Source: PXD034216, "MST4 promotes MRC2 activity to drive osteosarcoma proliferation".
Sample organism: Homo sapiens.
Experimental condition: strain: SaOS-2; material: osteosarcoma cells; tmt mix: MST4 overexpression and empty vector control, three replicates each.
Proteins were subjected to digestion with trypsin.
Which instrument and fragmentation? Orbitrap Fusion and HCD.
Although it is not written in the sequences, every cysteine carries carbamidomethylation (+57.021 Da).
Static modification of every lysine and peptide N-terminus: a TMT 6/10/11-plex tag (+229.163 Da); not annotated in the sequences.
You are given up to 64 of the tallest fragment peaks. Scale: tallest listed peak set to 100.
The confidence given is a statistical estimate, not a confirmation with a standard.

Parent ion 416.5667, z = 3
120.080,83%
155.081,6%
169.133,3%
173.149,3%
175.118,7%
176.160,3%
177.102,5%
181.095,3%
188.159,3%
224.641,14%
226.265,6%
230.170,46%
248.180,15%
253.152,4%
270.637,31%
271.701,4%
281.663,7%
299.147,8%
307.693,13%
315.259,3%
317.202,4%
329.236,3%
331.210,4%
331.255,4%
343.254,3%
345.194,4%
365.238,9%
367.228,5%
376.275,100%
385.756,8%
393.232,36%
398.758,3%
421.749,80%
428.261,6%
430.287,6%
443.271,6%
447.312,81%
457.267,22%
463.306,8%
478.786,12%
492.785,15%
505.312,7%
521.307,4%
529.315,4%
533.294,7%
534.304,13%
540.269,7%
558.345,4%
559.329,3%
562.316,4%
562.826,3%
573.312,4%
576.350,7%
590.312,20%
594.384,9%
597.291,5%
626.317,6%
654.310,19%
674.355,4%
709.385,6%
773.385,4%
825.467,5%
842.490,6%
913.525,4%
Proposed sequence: YM(ox)GGFAK
Assignment confidence: firm, 99%
PTMs: oxidation on M2
Theoretical neutral mass: 1246.6786 Da
Error: -0.2 ppm
Share of listed intensity explained: 52%
Bonds covered: 6 of 6
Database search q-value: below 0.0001
Protein: NADH dehydrogenase [ubiquinone] 1 beta subcomplex subunit 3 (NDUFB3, O43676)
Observed mass: 1246.678 Da
Residues the ladder does not order: none
Annotation:
120.080,83% (imm F)
155.081,6% (n/a)
169.133,3% (n/a)
173.149,3% (n/a)
175.118,7% (n/a)
176.160,3% (n/a)
177.102,5% (n/a)
181.095,3% (n/a)
188.159,3% (n/a)
224.641,14% (n/a)
226.265,6% (n/a)
230.170,46% (whole tag)
248.180,15% (n/a)
253.152,4% (n/a)
270.637,31% (n/a)
271.701,4% (n/a)
281.663,7% (n/a)
299.147,8% (n/a)
307.693,13% (n/a)
315.259,3% (n/a)
317.202,4% (n/a)
329.236,3% (n/a)
331.210,4% (n/a)
331.255,4% (n/a)
343.254,3% (n/a)
345.194,4% (n/a)
365.238,9% (a1)
367.228,5% (n/a)
376.275,100% (y1)
385.756,8% (n/a)
393.232,36% (b1)
398.758,3% (n/a)
421.749,80% (n/a)
428.261,6% (n/a)
430.287,6% (y2-NH3)
443.271,6% (n/a)
447.312,81% (y2)
457.267,22% (n/a)
463.306,8% (n/a)
478.786,12% (n/a)
492.785,15% (n/a)
505.312,7% (n/a)
521.307,4% (n/a)
529.315,4% (n/a)
533.294,7% (b3-CH4SO)
534.304,13% (n/a)
540.269,7% (b2)
558.345,4% (n/a)
559.329,3% (n/a)
562.316,4% (n/a)
562.826,3% (n/a)
573.312,4% (n/a)
576.350,7% (n/a)
590.312,20% (b4-CH4SO)
594.384,9% (y3)
597.291,5% (b3)
626.317,6% (a4)
654.310,19% (b4)
674.355,4% (n/a)
709.385,6% (n/a)
773.385,4% (n/a)
825.467,5% (n/a)
842.490,6% (n/a)
913.525,4% (n/a)